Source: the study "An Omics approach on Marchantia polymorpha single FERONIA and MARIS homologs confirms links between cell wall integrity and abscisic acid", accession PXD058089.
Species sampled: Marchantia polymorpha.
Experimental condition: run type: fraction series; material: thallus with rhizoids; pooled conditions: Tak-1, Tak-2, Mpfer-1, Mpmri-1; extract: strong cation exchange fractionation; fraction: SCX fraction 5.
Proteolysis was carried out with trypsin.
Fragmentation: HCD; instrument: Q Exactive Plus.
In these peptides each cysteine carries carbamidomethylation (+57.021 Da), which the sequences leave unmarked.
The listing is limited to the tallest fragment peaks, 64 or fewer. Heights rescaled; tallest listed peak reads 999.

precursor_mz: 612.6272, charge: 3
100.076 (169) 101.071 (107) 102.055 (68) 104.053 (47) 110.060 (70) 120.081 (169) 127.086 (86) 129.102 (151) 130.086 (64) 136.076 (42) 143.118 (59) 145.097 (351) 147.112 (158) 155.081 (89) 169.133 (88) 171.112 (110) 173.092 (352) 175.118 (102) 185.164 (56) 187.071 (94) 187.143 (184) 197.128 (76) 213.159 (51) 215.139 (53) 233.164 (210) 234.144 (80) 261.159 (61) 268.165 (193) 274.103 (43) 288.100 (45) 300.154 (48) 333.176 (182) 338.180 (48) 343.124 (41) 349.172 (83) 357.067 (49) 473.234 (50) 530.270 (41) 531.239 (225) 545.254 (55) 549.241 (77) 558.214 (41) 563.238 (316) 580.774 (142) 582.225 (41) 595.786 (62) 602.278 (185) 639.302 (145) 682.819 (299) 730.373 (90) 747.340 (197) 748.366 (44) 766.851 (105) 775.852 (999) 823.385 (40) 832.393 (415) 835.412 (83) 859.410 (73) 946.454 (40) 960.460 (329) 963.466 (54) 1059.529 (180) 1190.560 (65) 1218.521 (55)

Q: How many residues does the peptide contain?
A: Number of residues: 18.

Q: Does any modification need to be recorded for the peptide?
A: Yep: deamidation on N15.

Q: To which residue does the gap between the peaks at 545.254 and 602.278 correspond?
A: The peaks are 57.024 apart, matching glycine (G) with residue mass 57.021.

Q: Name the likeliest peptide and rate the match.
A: ATLGESSMVTEKGPN[+0.9840]GEK, 98%

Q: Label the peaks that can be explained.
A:
- 102.055: immonium E
- 104.053: immonium M
- 129.102: y1-H2O
- 130.086: y1-NH3
- 143.118: int LG-CO
- 145.097: a2
- 147.112: y1
- 155.081: b2-H2O
- 171.112: int LG
- 173.092: b2
- 187.071: int GE
- 187.143: int TL-CO
- 197.128: int TL-H2O
- 215.139: int TL
- 268.165: b3-H2O
- 274.103: int GES
- 300.154: int LGE
- 333.176: y3
- 530.270: y10 2+
- 545.254: y5
- 595.786: y11 2+
- 602.278: y6
- 639.302: y12 2+
- 682.819: y13 2+
- 730.373: y7
- 747.340: y14 2+
- 766.851: y15-H2O 2+
- 775.852: y15 2+
- 823.385: y16-H2O 2+
- 832.393: y16 2+
- 859.410: y8
- 960.460: y9
- 1059.529: y10
- 1190.560: y11

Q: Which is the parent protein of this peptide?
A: Water stress and hypersensitive response domain-containing protein (AXG93_4689s1100, A0A176WL85), residues 226 to 243; number of other genes with the same peptide: 1.

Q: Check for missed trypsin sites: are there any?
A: The missed-cleavage count is 1, with no cut after K12.